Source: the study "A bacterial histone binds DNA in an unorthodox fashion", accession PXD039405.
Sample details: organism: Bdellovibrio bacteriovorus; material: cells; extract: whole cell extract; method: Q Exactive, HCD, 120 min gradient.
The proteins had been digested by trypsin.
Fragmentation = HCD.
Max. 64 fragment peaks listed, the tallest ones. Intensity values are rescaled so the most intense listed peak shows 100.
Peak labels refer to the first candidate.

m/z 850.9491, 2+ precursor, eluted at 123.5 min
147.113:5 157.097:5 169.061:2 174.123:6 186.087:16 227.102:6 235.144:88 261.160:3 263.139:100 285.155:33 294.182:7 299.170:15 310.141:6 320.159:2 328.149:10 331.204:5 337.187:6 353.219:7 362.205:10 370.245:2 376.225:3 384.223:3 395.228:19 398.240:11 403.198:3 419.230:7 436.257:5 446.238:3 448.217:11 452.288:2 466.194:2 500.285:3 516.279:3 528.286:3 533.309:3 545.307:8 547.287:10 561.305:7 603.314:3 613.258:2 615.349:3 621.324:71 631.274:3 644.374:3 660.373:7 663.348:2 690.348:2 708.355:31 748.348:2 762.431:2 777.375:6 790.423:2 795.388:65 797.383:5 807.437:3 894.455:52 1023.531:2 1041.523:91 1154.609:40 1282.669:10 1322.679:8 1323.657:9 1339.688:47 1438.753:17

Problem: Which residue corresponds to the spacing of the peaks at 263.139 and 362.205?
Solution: Gap 99.066: valine (V), residue mass 99.068.

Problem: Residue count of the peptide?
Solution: The peptide has 15 residues.

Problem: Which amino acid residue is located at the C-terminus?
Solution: K, lysine.

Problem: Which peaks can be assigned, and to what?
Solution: 147.113 y1; 294.182 y2; 395.228 y3; 621.324 y5; 708.355 y6; 795.388 y7; 894.455 y8; 1041.523 y9; 1154.609 y10; 1282.669 y11; 1339.688 y12; 1438.753 y13; 263.139 b2; 362.205 b3; 419.230 b4; 547.287 b5; 660.373 b6; 807.437 b7; 603.314 y5-H2O; 690.348 y6-H2O; 777.375 y7-H2O; 235.144 a2; 157.097 int. VG; 186.087 int. GQ; 227.102 int. PE; 261.160 int. LF; 285.155 int. VGQ; 299.170 int. GQL; 310.141 int. PET-H2O; 320.159 int. YVG; 328.149 int. PET; 398.240 int. VGQL; 446.238 int. GQLF; 448.217 int. YVGQ

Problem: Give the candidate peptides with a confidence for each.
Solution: VYVGQLFVSSPETFK
Certainty: 99%

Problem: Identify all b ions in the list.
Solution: b2, b3, b4, b5, b6 and b7.

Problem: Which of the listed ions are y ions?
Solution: y1, y2, y3, y5, y6, y7, y8, y9, y10, y11, y12 and y13.

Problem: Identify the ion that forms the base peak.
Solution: m/z 263.139 is b2: the first 2 residues (VY), charge 1+.

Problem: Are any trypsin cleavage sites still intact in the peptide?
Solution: Zero.